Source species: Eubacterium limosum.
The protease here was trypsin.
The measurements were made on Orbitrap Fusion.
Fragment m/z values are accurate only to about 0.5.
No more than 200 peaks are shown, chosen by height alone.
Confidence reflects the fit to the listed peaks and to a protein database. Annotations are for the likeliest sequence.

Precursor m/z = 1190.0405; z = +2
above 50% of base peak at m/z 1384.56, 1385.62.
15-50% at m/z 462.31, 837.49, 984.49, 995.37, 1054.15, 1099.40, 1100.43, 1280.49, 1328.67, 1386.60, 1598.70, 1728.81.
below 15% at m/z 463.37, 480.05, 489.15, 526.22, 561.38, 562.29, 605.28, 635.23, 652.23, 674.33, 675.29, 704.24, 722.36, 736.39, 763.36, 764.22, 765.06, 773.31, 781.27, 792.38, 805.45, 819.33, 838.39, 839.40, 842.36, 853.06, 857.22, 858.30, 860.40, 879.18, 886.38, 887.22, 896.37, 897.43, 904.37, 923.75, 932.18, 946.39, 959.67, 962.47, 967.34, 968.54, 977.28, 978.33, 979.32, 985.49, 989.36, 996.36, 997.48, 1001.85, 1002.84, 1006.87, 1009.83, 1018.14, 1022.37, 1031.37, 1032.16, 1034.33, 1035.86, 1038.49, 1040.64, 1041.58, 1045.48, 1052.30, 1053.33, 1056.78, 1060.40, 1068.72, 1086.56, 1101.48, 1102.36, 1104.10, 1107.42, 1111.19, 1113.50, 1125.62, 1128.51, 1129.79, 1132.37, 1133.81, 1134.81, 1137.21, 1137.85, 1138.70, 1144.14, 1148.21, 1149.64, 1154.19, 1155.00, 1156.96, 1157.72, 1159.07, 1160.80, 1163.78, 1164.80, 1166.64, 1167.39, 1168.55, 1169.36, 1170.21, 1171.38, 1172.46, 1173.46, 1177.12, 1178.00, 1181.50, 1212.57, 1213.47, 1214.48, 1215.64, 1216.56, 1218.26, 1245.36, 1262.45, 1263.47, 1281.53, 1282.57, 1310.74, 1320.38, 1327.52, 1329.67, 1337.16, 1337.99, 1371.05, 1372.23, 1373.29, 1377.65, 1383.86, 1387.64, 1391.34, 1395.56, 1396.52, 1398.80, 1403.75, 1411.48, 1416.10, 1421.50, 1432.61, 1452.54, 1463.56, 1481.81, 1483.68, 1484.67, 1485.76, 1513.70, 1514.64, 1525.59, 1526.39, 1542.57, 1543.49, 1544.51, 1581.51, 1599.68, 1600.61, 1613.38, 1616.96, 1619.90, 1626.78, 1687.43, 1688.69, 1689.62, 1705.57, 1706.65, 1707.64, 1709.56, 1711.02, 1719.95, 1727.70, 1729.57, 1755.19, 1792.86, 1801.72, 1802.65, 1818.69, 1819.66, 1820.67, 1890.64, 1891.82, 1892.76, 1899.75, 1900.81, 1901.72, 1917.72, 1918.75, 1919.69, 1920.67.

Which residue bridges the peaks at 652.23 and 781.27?
Peak-to-peak difference 129.04; matches glutamate (E), residue mass 129.04.

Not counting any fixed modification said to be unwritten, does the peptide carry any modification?
Reportable modification: yes; carbamidomethylation on C1.

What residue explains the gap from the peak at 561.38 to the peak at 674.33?
With a residue mass of 113.08, leucine or isoleucine (L/I) matches the gap of 112.95.

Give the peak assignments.
1384.56 -> y12, 1385.62 -> y12 iso1, 1099.40 -> y9, 995.37 -> b8, 1100.43 -> y9 iso1, 1598.70 -> y14, 984.49 -> y8, 462.31 -> y4, 837.49 -> y7, 1280.49 -> b11, 674.33 -> y6, 1483.68 -> y13, 1395.56 -> b12, 977.28 -> b8-H2O, 1918.75 -> b16 iso1, 896.37 -> b7, 1167.39 -> b10, 1327.52 -> y11, 1705.57 -> b14, 1053.33 -> y18 2+, 1727.70 -> y15, 1599.68 -> y14 iso1, 1212.57 -> y10, 996.36 -> b8 iso1, 1281.53 -> b11 iso1, 1484.67 -> y13 iso1, 1917.72 -> b16, 1168.55 -> b10 iso1, 1263.47 -> b11-NH3, 561.38 -> y5, 985.49 -> y8 iso1, 1396.52 -> b12 iso1, 1900.81 -> b16-NH3, 1542.57 -> b13, 1543.49 -> b13 iso1, 635.23 -> b5-NH3, 838.39 -> y7 iso1, 897.43 -> b7 iso1, 1706.65 -> b14 iso1, 1052.30 -> b9, 1688.69 -> b14-NH3, 1262.45 -> b11-H2O, 652.23 -> b5, 1689.62 -> b14-NH3 iso1, 1034.33 -> b9-H2O, 781.27 -> b6, 1818.69 -> b15, 1899.75 -> b16-H2O, 1801.72 -> b15-NH3, 675.29 -> y6 iso1, 879.18 -> b7-NH3, 764.22 -> b6-NH3, 1901.72 -> b16-NH3 iso1, 1802.65 -> b15-NH3 iso1, 463.37 -> y4 iso1, 562.29 -> y5 iso1, 763.36 -> b6-H2O

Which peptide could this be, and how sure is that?
C(cam)ISQYEDVGDIDFYLVDAEK
ID confidence: very high, 99%

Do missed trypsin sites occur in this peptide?
The peptide contains none.

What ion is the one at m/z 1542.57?
The identity of the m/z 1542.57 peak is b13: the first 13 residues (CISQYEDVGDIDF), charge 1+.

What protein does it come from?
Aspartate carbamoyltransferase regulatory subunit (B2M23_05790, A0AAC9W2N8), residues 107 to 126.

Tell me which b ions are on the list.
b5, b6, b7, b8, b9, b10, b11, b12, b13, b14, b15 and b16.